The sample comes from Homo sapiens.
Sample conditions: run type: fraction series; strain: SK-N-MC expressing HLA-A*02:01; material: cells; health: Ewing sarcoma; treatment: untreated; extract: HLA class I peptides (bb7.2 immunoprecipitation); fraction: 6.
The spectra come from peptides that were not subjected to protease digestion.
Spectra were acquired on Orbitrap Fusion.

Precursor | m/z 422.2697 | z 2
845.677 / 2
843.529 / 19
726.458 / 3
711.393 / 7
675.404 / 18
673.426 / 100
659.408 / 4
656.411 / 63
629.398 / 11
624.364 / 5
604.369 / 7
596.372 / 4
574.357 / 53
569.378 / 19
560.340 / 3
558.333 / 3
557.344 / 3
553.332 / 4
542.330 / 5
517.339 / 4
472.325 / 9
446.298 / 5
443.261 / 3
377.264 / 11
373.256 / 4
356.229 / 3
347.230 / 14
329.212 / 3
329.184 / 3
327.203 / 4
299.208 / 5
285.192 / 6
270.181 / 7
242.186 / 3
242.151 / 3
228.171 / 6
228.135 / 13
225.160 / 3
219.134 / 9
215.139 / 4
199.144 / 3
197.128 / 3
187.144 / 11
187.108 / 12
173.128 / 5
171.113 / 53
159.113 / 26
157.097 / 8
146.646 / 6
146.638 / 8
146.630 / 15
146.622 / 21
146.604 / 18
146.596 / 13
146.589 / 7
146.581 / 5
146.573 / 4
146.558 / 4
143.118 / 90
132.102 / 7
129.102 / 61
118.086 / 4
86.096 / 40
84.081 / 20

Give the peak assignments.
132.10 is y1, 219.13 is y2, 347.23 is y3, 446.30 is y4, 517.34 is y5, 574.36 is y6, 673.43 is y7, 171.11 is b2, 270.18 is b3, 327.20 is b4, 215.14 is y4-NH3 2+, 143.12 is a2, 242.19 is a3, 299.21 is a4, 843.53 is parent, 129.10 is internal-VG-CO, 157.10 is internal-VG, 199.14 is internal-VV, 228.14 is internal-VGA, 228.17 is internal-VK, 356.23 is internal-GAVK, 84.08 is immonium K-NH3, 86.10 is immonium L/I

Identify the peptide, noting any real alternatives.
AVVGAVKSL [0.99]

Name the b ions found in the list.
b2, b3 and b4.